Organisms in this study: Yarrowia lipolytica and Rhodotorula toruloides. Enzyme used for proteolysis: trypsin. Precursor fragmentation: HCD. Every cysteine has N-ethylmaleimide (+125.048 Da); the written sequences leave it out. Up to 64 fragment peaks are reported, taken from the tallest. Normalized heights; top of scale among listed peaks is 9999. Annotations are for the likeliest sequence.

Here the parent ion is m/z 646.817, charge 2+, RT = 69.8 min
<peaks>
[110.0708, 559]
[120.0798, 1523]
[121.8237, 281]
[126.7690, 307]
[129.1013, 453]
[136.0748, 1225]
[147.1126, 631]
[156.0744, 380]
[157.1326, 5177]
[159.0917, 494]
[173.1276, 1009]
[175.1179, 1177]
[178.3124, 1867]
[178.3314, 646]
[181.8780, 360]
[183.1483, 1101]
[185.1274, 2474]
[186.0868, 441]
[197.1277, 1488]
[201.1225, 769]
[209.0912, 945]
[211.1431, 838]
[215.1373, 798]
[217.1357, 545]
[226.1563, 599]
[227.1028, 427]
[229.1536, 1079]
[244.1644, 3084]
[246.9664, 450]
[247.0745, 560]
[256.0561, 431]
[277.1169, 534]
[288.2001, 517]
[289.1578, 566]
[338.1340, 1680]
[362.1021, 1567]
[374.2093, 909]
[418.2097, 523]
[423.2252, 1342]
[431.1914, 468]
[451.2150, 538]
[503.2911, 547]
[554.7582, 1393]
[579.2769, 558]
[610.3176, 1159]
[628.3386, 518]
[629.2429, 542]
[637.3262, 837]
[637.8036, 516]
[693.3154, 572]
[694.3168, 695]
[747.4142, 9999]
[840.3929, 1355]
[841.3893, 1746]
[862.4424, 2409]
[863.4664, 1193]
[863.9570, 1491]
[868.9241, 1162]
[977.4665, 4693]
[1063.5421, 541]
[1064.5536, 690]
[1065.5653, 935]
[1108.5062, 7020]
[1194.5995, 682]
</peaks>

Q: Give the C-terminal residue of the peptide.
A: Arginine [R].

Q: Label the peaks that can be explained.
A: 175.1179 y_1; 288.2001 y_2; 503.2911 y_4; 747.4142 y_6; 374.2093 y_6++; 862.4424 y_7; 977.4665 y_8; 1108.5062 y_9; 554.7582 y_9++; 185.1274 b_2; 431.1914 b_4; 157.1326 a_2; 637.8036 prec-H2O++; 247.0745 int(MD); 362.1021 int(MDD); 120.0798 immonium F

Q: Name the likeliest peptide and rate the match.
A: AIMDDPFTNLR, probability 0.99